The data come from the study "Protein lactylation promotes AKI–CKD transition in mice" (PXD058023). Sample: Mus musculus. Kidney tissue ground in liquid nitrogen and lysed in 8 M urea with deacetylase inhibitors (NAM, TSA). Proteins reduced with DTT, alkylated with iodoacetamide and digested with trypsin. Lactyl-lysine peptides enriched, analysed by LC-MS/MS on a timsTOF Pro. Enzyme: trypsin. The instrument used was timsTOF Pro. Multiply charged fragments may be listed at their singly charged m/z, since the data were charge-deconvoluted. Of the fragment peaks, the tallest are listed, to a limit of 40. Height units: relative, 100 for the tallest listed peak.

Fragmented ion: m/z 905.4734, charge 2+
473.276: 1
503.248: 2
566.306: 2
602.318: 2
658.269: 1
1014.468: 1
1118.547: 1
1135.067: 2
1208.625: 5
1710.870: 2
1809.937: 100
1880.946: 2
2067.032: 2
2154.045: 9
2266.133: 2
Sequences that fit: {"VPIYEPLEMDK(hib)VYK": "30%"}
Peaks accounted for: 473.276 (b4); 602.318 (b5); 1208.625 (y9); 1710.870 (y13); 1809.937 (prec)